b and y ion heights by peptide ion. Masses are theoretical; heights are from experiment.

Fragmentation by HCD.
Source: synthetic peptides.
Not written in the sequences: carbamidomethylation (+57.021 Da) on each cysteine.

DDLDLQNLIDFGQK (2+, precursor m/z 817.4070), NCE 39
479.261, 100 (y4)
231.061, 79 (b2)
594.288, 69 (y5)
332.193, 63 (y3)
459.172, 60 (b4)
344.145, 47 (b3)
707.372, 38 (y6)
934.499, 27 (y8)
147.113, 21 (y1)
820.456, 18 (y7)
275.171, 12 (y2)
572.256, 8 (b5)
1062.558, 8 (y9)
1175.642, 5 (y10)
814.358, 3 (b7)
1290.669, 3 (y11)
700.315, 2 (b6)
927.442, 1 (b8)

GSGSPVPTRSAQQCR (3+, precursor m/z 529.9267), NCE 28
650.333, 100 (y11++)
552.272, 44 (y9++)
722.360, 21 (y13++)
289.114, 7 (b4)
145.061, 6 (b2)
601.807, 6 (y10++)
693.849, 5 (y12++)

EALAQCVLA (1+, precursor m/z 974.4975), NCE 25
772.366, 100 (b7)
885.450, 52 (b8)
673.297, 48 (b6)
513.267, 35 (b5)
314.171, 18 (b3)
462.238, 18 (y4)
590.297, 17 (y5)
661.334, 15 (y6)
385.208, 11 (b4)
774.418, 11 (y7)
201.087, 8 (b2)

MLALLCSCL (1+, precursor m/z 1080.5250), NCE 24
539.195, 100 (y4)
702.368, 72 (b6)
652.279, 71 (y5)
542.337, 65 (b5)
949.430, 60 (b8)
429.253, 51 (b4)
789.400, 50 (b7)
836.400, 45 (y7)
765.363, 44 (y6)
292.133, 14 (y2)
316.169, 14 (b3)
379.165, 12 (y3)

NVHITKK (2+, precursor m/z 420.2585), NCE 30
626.398, 100 (y5)
147.113, 64 (y1)
313.703, 60 (y5++)
351.178, 56 (b3)
489.340, 44 (y4)
376.255, 35 (y3)
464.262, 34 (b4)
363.237, 24 (y6++)
565.309, 12 (b5)
214.119, 11 (b2)
275.208, 10 (y2)
693.404, 9 (b6)

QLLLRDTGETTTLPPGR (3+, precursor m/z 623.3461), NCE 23
426.246, 100 (y4)
640.378, 25 (y6)
539.330, 17 (y5)
813.944, 17 (y15++)
213.627, 8 (y4++)
614.830, 8 (b11++)

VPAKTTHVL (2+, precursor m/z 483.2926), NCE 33
433.758, 100 (y8++)
368.211, 76 (b7++)
735.415, 30 (b7)
769.457, 30 (y7)
698.420, 19 (y6)
866.509, 18 (y8)
231.170, 14 (y2)
197.128, 12 (b2)
570.325, 12 (y5)
417.745, 6 (b8++)
469.277, 5 (y4)
385.232, 4 (y7++)
268.166, 3 (b3)
349.713, 3 (y6++)
132.102, 2 (y1)
396.261, 1 (b4)

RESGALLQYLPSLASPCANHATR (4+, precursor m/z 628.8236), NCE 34
614.326, 100 (b6)
855.468, 94 (b8)
926.426, 92 (y8)
691.336, 60 (y13++)
1013.458, 48 (y9)
1018.532, 47 (b9)
463.717, 42 (y8++)
727.410, 41 (b7)
1084.495, 29 (y10)
364.208, 25 (b7++)
507.233, 24 (y9++)
501.242, 23 (b5)
461.226, 19 (y13+++)
599.293, 18 (y11++)
642.809, 15 (y12++)
509.769, 14 (b9++)
542.751, 14 (y10++)
175.119, 12 (y1)
669.343, 12 (y6)
1131.616, 12 (b10)
428.238, 10 (b8++)
484.263, 10 (y4)
829.373, 9 (y7)
1197.579, 9 (y11)
598.306, 8 (y5)
347.204, 7 (y3)
747.878, 7 (y14++)
276.167, 6 (y2)
1284.611, 6 (y12)
307.666, 3 (b6++)
415.190, 3 (y7++)
1381.664, 3 (y13)
200.107, 2 (y5+++)
658.354, 2 (b12++)
671.351, 2 (y18+++)
498.921, 1 (y14+++)

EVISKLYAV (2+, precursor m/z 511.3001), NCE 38
118.086, 100 (y1)
189.123, 59 (y2)
229.118, 59 (b2)
680.398, 54 (y6)
593.366, 23 (y5)
352.187, 12 (y3)
793.482, 11 (y7)
670.413, 7 (b6)
342.202, 5 (b3)
429.234, 5 (b4)
557.329, 3 (b5)
833.477, 2 (b7)

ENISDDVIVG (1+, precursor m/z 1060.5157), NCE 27
773.331, 100 (b7)
886.415, 46 (b8)
674.263, 40 (b6)
357.177, 19 (b3)
244.093, 17 (b2)
985.484, 16 (b9)
444.209, 7 (b4)
559.236, 6 (b5)

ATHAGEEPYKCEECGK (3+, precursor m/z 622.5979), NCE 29
778.821, 100 (y13++)
743.303, 57 (y12++)
585.750, 43 (y9++)
782.281, 41 (y6)
847.351, 31 (y14++)
310.151, 28 (b3)
696.295, 26 (b7)
910.376, 19 (y7)
381.188, 17 (b4)
364.165, 15 (y3)
204.134, 13 (y2)
455.691, 13 (y7++)
650.271, 13 (y10++)
956.411, 13 (b9)
1170.492, 11 (y9)
397.177, 9 (b8++)
567.252, 9 (b6)
147.113, 7 (y1)
493.208, 7 (y4)
173.092, 6 (b2)
391.644, 6 (y6++)
438.210, 6 (b5)
751.814, 6 (b13++)
793.348, 6 (b8)
1073.439, 6 (y8)
831.830, 4 (b14++)
537.223, 2 (y8++)
1485.599, 2 (y12)

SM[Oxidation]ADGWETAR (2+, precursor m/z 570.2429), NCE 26
905.411, 100 (y8)
235.075, 38 (b2)
834.374, 35 (y7)
719.347, 29 (y6)
476.246, 15 (y4)
306.112, 13 (b3)
347.204, 10 (y3)
662.326, 9 (y5)
421.139, 7 (b4)
526.727, 6 (y9++)
175.119, 3 (y1)
246.156, 3 (y2)
664.240, 2 (b6)

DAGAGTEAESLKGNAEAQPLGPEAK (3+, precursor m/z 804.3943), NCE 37
711.404, 100 (y7)
244.093, 89 (b3)
501.267, 61 (y5)
187.071, 56 (b2)
444.245, 32 (y4)
218.150, 23 (y2)
315.130, 13 (b4)
1281.643, 13 (y13)
614.351, 12 (y6)
910.499, 11 (y9)
372.151, 7 (b5)
705.373, 7 (y14++)
147.113, 6 (y1)
1039.542, 5 (y10)
1409.738, 5 (y14)
356.205, 4 (y7++)
1110.579, 4 (y11)
805.431, 3 (y16++)
839.462, 3 (y8)
1224.622, 3 (y12)
347.193, 2 (y3)
473.199, 2 (b6)
602.242, 2 (b7)
905.471, 2 (y18++)
1049.027, 2 (y21++)
869.952, 1 (y17++)
1187.554, 1 (b13)

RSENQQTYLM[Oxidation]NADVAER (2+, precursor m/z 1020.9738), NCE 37
474.267, 100 (y4)
175.119, 64 (y1)
373.183, 15 (b3)
1120.538, 15 (b9)
1007.454, 13 (b8)
487.226, 10 (b4)
375.199, 8 (y3)
589.294, 8 (y5)
615.284, 8 (b5)
743.343, 8 (b6)
774.374, 8 (y7)
844.391, 8 (b7)
304.162, 5 (y2)
660.331, 5 (y6)
560.773, 3 (b9++)